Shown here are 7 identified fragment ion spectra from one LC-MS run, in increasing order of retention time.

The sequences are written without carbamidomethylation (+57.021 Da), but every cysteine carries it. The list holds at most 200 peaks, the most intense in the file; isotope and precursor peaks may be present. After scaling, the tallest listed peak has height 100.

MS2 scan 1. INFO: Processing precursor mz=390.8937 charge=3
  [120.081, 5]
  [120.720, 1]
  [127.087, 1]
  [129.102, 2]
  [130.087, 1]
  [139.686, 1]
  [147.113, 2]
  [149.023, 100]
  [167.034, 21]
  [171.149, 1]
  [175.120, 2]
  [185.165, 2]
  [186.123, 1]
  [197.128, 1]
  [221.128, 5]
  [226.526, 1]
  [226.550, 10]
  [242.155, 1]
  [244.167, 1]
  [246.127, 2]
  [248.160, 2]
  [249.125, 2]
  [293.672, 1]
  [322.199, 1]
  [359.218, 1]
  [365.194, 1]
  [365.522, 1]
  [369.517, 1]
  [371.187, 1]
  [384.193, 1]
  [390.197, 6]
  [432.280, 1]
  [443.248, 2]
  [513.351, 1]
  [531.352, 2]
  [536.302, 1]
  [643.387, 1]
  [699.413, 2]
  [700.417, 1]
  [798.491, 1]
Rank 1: VCIVGELRPK
Match confidence: strong, 90%
PTMs: only the fixed ones | Observed mass: 1169.659 Da | Order not shown by the fragments: C2-I3, G5-E6, L7-R8
Annotation:
  699.413 y6
  147.113 y1
  129.102 y1-H2O
  513.351 y4
  244.167 y2
  798.491 y7
  700.417 y6 isotope
  130.087 y1-NH3
  536.302 y9++

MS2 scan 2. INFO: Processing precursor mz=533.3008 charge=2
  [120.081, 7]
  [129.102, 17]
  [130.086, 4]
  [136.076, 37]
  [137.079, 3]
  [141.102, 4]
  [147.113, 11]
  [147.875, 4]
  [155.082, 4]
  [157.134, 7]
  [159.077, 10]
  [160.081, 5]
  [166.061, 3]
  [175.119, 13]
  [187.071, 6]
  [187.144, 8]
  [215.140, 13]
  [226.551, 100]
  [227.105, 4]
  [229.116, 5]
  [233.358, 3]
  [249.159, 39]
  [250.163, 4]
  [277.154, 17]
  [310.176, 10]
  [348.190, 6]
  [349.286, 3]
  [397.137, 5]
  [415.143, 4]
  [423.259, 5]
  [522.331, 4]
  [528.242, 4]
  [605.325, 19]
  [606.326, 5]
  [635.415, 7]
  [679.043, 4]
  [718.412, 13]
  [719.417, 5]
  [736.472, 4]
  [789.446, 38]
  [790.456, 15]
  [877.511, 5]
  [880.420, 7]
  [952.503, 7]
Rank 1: LYAITTVER
Match confidence: very strong, 99%
PTMs: none | Observed mass: 1064.587 Da | Order not shown by the fragments: T5-E8
Annotation:
  249.159 a2
  789.446 y7
  136.076 imm. Y
  605.325 y5
  277.154 b2
  790.456 y7 isotope
  175.119 y1
  215.140 int IT
  718.412 y6
  187.144 int IT-CO
  952.503 y8
  348.190 b3
  229.116 int VE
  719.417 y6 isotope
  606.326 y5 isotope
  250.163 a2 isotope
  137.079 imm. Y isotope

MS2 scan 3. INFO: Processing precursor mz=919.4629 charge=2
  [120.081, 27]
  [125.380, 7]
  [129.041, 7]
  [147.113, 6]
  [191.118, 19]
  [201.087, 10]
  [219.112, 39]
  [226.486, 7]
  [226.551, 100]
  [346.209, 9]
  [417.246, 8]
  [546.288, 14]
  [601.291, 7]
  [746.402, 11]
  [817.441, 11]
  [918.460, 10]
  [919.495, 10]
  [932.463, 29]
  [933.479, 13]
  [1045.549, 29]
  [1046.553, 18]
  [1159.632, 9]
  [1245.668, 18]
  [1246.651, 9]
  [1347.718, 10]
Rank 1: FAEGSTSLLDATVEAAQK
Match confidence: very strong, 99%
PTMs: none | Observed mass: 1836.911 Da | Order not shown by the fragments: F1-A2, E3-T6, S7-L8, T12-V13, A16-Q17
Annotation:
  219.112 b2
  1045.549 y10
  932.463 y9
  120.081 imm. F
  191.118 a2
  1046.553 y10 isotope
  1245.668 y12
  546.288 y5
  817.441 y8
  746.402 y7
  201.087 int AE
  346.209 y3
  417.246 y4
  147.113 y1

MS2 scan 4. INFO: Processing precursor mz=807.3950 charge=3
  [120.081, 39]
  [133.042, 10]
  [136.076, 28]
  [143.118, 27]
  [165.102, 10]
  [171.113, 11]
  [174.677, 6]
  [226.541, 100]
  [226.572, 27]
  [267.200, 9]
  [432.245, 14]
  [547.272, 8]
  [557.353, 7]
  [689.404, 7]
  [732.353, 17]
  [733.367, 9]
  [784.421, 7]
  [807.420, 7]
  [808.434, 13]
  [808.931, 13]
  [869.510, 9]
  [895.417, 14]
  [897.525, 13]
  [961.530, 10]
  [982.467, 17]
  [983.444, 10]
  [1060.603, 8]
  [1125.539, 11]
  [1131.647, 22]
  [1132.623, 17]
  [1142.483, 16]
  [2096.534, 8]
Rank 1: AVGVGRPFLYAFCSYGQDGVEK
Match confidence: strong, 90%
PTMs: only the fixed ones | Observed mass: 2419.163 Da | Order not shown by the fragments: A1-V2, G3-L9, C13-S14, G16-Q17, G19-K22
Annotation:
  120.081 imm. F
  136.076 imm. Y
  143.118 a2
  1131.647 b11
  732.353 y7
  1142.483 y10
  432.245 y4
  895.417 y8
  897.525 b9
  1125.539 y20++
  171.113 b2
  133.042 imm. C(cam)
  1060.603 b10
  547.272 y5

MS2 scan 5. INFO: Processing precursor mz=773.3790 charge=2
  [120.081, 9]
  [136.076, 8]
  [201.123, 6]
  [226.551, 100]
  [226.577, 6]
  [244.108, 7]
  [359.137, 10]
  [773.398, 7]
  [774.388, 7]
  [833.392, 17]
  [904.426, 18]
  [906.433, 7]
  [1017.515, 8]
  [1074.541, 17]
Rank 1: GWDIGIAGMQVGGER
Match confidence: strong, 90%
PTMs: none | Observed mass: 1544.743 Da | Order not shown by the fragments: G1-W2, G8-R15
Annotation:
  904.426 y9
  1074.541 y11
  833.392 y8
  359.137 b3
  1017.515 y10
  244.108 b2

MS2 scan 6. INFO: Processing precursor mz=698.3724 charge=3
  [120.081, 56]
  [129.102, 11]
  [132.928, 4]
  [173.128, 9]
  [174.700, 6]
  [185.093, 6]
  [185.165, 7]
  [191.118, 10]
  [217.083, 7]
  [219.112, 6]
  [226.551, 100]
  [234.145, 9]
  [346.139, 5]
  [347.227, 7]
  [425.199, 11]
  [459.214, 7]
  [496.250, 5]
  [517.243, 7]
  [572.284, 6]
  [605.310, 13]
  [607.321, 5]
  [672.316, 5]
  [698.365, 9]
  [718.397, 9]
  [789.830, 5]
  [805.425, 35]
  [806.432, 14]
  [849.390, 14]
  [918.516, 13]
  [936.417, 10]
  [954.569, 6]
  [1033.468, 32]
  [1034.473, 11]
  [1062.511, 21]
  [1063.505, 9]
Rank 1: FAESKAELDALLSIEELSK
Match confidence: strong, 90%
PTMs: none | Observed mass: 2092.095 Da | Order not shown by the fragments: F1-A2, E3-A10, S18-K19
Annotation:
  120.081 imm. F
  805.425 y7
  1062.511 b10
  806.432 y7 isotope
  918.516 y8
  605.310 y5
  129.102 y1-H2O
  191.118 a2
  718.397 y6
  698.365 parent+++
  1063.505 b10 isotope
  234.145 y2
  217.083 int ES
  347.227 y3
  219.112 b2

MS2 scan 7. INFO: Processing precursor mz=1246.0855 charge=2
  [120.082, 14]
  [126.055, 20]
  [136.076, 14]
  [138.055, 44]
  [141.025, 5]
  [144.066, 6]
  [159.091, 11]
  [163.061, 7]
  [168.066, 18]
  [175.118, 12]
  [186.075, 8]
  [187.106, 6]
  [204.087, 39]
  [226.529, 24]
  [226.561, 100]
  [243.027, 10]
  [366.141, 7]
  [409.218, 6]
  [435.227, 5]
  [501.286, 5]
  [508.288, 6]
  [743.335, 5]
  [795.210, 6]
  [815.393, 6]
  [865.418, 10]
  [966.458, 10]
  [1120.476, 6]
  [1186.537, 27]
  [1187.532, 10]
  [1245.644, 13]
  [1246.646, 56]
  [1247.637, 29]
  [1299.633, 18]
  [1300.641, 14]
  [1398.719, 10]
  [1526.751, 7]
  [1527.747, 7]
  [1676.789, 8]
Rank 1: DVSEAEALDYVLGYTGANDVSFR
Match confidence: strong, 90%
PTMs: none | Observed mass: 2490.156 Da | Order not shown by the fragments: D1-L8, D9-Y10, G13-Y14, G16-D19, S21-F22
Annotation:
  1186.537 y11
  1299.633 y12
  120.082 imm. F
  1300.641 y12 isotope
  136.076 imm. Y
  175.118 y1
  1187.532 y11 isotope
  1398.719 y13
  966.458 y9
  865.418 y8
  1676.789 y15
  508.288 y4
  187.106 a2
  409.218 y3
  435.227 int LGYT

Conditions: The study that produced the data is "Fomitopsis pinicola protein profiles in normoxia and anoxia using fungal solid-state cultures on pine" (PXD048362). The biological material was derived from Fomitopsis pinicola. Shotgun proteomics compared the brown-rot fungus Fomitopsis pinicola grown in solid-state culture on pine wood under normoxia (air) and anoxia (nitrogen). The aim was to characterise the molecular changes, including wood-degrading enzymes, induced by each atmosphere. Digested with trypsin. Instrument: Orbitrap Exploris 480.